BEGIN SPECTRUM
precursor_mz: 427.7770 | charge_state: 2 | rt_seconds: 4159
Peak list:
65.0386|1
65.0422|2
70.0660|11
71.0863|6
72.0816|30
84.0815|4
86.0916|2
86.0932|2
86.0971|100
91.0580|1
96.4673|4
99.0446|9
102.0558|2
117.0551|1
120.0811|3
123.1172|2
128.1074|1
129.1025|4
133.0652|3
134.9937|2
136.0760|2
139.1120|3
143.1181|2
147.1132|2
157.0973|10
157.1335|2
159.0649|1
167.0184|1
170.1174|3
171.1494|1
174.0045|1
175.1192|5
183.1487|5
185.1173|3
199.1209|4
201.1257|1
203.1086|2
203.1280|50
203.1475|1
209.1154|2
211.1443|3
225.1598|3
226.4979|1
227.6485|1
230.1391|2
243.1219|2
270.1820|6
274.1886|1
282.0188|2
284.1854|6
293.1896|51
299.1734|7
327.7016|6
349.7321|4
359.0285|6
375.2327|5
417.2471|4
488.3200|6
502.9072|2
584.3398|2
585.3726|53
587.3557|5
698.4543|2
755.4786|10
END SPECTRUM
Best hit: VGLPLTVR 99%
PTMs: none; Calculated monoisotopic mass: 853.5385 Da; Error: +1.1 ppm; Matched intensity: 65%; Bond coverage: 7 of 7; Source protein: Let-716 protein (WBGene00118957, A0A2A6BJ01); Location: 221-228; Taxon: Pristionchus pacificus; Observed mass: 853.539 Da; Residues the ladder does not order: none
Peak labels: 175.12 = y1+ | 274.19 = y2+ | 375.23 = y3+ | 488.32 = y4+ | 585.37 = y5+ | 293.19 = y5++ | 698.45 = y6+ | 349.73 = y6++ | 755.48 = y7+ | 157.10 = b2+ | 270.18 = b3+ | 284.19 = y5-H2O++ | 129.10 = a2+ | 183.15 = internal LP-CO | 201.13 = internal TV | 211.14 = internal LP | 70.07 = immonium P | 72.08 = immonium V | 86.10 = immonium L/I

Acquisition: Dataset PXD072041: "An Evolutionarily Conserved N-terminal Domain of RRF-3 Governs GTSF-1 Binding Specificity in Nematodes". Species in the dataset: Caenorhabditis briggsae and Pristionchus pacificus. The sample: material: whole animals (gravid adults); genotype: wild type; treatment: IgG control (rabbit IgG); time: adult; extract: immunoprecipitation. Cleavage enzyme: trypsin. Instrument: Q Exactive Plus, HCD.